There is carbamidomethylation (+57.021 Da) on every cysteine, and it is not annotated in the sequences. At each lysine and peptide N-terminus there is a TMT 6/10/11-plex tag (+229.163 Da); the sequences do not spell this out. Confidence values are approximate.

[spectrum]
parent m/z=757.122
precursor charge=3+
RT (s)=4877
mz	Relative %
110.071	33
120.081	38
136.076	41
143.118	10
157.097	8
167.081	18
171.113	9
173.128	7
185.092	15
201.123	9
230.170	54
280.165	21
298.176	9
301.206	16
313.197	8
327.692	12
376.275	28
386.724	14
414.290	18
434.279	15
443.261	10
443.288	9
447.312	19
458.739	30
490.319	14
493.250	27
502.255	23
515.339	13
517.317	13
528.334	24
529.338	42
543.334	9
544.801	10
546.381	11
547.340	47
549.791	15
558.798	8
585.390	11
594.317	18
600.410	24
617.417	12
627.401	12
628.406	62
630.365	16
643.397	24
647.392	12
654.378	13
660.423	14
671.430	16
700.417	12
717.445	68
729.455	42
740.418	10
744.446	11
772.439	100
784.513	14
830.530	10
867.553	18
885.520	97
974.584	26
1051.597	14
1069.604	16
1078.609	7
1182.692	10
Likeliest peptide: AITQELPSLLGSIGLGKN - 99%
Modifications: only the fixed ones
Source protein: Sarcalumenin (Srl, Q7TQ48)
Species: Mus musculus
Annotated peaks: 230.17 intact tag, 280.17 LPS-H2O internal, 298.18 LPS internal, 301.21 b_1, 414.29 b_2, 490.32 y_2, 515.34 b_3, 547.34 y_3, 585.39 GLGK internal, 643.40 b_4, 660.42 y_4, 700.42 y_5-NH3, 717.45 y_5, 744.45 a_5, 772.44 b_5, 830.53 y_6, 885.52 b_6, 974.58 y_8, 1051.60 b_8-H2O, 1069.60 b_8, 1182.69 b_9

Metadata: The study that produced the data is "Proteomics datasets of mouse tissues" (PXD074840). Taxon: Mus musculus. Experimental condition: strain: C57BL/6N; sex: male and female mixed in TMT set. The digest was prepared with trypsin. Fragmentation: HCD; instrument: Orbitrap Exploris 240.